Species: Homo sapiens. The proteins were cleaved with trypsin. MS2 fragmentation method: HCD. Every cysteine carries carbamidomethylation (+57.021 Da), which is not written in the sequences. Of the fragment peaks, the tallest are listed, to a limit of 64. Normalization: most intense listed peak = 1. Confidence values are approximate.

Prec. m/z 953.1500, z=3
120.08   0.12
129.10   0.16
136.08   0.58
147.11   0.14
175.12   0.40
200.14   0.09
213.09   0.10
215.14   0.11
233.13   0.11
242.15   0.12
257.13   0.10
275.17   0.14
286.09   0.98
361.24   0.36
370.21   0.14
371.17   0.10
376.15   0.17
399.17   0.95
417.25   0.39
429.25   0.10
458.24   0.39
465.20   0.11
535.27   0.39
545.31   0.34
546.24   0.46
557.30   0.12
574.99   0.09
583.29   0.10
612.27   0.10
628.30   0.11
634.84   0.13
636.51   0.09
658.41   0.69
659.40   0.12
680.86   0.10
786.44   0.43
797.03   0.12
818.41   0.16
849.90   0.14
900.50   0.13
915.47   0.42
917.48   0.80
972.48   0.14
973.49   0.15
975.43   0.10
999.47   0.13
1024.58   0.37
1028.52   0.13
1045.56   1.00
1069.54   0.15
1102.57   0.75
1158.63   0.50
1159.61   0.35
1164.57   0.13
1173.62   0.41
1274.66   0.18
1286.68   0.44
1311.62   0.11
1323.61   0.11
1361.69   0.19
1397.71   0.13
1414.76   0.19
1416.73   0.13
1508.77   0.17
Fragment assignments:
175.12  y1 +R
417.25  y3 +LE
545.31  y4 +Q
786.44  y6 +QL
917.48  y7 +M
1045.56  y8 +Q
1158.63  y9 +L
1286.68  y10 +Q
1414.76  y11 +Q
628.30  b7
1028.52  y8-NH3
634.84  y10-H2O++
1397.71  y11-NH3
370.21  internal QLQ
ID: SAGGQLNSSGPSASQLQQLQMQLQLER selected as M+1 - very likely
PTMs: none
Formula: C117H198N38O43S
Monoisotopic mass: 2855.4196 Da
Cleavages seen: 10 of 26
Protein's organism: Homo sapiens
Neutral mass: 2856.428 Da (M+1 peak)
Residues whose order the peaks leave open: S1-N7, S8-L16, Q22-L23, L25-E26